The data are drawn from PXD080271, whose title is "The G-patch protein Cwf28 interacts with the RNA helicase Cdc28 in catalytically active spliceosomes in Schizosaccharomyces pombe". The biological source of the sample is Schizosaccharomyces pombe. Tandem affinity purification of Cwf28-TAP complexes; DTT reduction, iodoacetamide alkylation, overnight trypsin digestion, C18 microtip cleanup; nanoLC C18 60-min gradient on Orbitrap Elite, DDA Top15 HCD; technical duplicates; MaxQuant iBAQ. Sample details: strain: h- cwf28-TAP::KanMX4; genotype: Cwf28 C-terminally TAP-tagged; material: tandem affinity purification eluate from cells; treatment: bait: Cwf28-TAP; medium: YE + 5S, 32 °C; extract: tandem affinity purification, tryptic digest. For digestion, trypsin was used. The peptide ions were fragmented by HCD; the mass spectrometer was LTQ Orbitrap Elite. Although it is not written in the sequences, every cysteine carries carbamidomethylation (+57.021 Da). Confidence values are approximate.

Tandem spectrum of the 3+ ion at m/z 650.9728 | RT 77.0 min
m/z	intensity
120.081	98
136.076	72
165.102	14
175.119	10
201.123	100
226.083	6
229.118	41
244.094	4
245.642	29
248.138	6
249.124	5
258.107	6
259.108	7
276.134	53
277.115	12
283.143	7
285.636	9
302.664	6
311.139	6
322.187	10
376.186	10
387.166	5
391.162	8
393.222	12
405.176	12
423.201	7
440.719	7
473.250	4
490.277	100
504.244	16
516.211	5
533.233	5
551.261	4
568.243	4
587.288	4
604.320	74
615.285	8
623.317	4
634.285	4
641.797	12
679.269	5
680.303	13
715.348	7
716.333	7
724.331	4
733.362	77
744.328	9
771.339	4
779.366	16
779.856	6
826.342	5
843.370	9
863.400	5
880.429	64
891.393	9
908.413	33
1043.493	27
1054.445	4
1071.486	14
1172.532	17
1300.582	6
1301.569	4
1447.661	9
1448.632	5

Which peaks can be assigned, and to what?
120.081 (F immonium), 136.076 (Y immonium), 175.119 (y1+), 201.123 (a2+), 226.083 (internal EN-H2O), 229.118 (b2+), 244.094 (internal EN), 245.642 (y4++), 248.138 (internal FQ-CO), 249.124 (internal FE-CO), 258.107 (internal QE), 259.108 (internal FE-H2O), 276.134 (internal FQ), 277.115 (internal FE), 283.143 (internal YF-CO), 302.664 (y5++), 311.139 (internal YF), 322.187 (y2+), 376.186 (b3+), 387.166 (internal FQE-H2O), 391.162 (internal FEN), 393.222 (y3+), 405.176 (internal FQE), 423.201 (internal FQF), 440.719 (y7++), 473.250 (y4-NH3+), 490.277 (y4+), 504.244 (b4+), 533.233 (internal QFQE), 551.261 (internal FQFQ), 568.243 (internal FQEY), 587.288 (y5-NH3+), 604.320 (y5+), 634.285 (b5-NH3+), 641.797 (y10-H2O++), 715.348 (y6-H2O+), 716.333 (y6-NH3+), 724.331 (y11++), 733.362 (y6+), 779.366 (b6+), 779.856 (y12-NH3++), 863.400 (y7-NH3+), 880.429 (y7+), 891.393 (b7-NH3+), 908.413 (b7+), 1043.493 (y8+), 1054.445 (b8-NH3+), 1071.486 (b8+), 1172.532 (y9+), 1300.582 (y10+), 1447.661 (y11+)

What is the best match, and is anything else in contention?
1) DIFQFQEYFENPAFR - 0.99

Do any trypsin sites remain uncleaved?
No missed sites.

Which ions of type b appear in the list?
b2, b3, b4, b6, b7 and b8.